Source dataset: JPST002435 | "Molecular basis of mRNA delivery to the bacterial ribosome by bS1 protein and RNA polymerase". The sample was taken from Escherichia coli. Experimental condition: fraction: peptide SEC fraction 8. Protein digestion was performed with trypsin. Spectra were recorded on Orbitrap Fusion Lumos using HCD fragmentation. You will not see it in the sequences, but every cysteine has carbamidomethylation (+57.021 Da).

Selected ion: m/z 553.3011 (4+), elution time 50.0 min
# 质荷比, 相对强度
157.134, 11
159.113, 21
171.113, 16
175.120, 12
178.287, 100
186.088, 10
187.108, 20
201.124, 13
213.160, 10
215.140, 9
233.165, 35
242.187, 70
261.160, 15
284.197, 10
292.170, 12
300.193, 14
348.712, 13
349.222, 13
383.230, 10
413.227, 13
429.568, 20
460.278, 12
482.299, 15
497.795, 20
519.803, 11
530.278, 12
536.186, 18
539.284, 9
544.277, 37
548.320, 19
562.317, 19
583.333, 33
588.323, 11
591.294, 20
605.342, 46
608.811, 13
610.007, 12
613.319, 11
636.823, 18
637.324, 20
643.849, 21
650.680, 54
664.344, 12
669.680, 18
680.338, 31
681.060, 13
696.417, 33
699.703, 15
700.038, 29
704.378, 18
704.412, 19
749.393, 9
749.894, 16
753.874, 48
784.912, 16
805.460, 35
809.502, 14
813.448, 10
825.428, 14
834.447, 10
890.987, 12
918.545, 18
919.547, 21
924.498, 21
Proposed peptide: LFLGHGAEVYEGQIIGIHSR[Methyl] [moderate]
What each peak is: 650.68 y18+++ | 233.17 a2 | 696.42 y6 | 583.33 y5 | 700.04 y19+++ M+1 | 643.85 y11++ | 924.50 b9 | 919.55 y8-H2O | 429.57 y11+++ | 497.80 y9++ | 562.32 y10++ | 784.91 y14-NH3++ | 749.89 y13-NH3++ M+1 | 261.16 b2 | 699.70 y19+++ | 825.43 b8 | 809.50 y7 | 348.71 y6++ | 608.81 b11++ | 413.23 y3 | 292.17 y5++ | 460.28 y8-H2O++ | 284.20 internal IIG | 749.39 y13-NH3++